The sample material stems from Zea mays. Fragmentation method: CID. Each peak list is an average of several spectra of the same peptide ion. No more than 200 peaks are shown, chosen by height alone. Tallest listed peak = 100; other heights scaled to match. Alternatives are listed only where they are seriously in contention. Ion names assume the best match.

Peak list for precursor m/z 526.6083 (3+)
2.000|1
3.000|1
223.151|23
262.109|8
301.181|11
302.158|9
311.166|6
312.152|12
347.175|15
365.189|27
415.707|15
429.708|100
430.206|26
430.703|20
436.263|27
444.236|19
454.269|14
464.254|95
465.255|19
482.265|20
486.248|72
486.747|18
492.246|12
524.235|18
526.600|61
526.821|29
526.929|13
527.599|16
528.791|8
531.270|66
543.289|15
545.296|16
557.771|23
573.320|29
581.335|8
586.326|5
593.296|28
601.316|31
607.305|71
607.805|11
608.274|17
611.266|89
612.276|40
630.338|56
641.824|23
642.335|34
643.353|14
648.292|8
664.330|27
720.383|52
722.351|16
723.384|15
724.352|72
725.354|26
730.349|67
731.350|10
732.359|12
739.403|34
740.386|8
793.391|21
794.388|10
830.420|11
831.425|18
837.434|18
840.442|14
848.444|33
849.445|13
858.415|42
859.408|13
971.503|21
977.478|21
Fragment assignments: y5 607.31, y6 720.38, y7 848.44, y8 977.48, y9 2+ 557.77, y11 2+ 664.33, b3 365.19, b4 464.25, b5 601.32, b6 730.35, b7 858.42, b7 2+ 429.71, b8 971.50, b8 2+ 486.25, y7-H2O 830.42, y7-NH3 831.43, b3-H2O 347.18, b11-H2O 2+ 641.82, a2 223.15, a4 436.26, a5 573.32, prec 3+ 526.60, b7 2+ isotope 430.21, b7 2+ 2nd isotope 430.70, b4 isotope 465.26, b8 2+ isotope 486.75, prec 3+ isotope 526.93, b11-H2O 2+ isotope 642.34, b6 isotope 731.35, y7 isotope 849.45, b7 isotope 859.41
Assignment: HINVHEQIIESMK, very high, 99%
Modifications: none
Formula: C68H112N20O21S
Share of listed intensity explained: 56%
Bond coverage: 7 of 12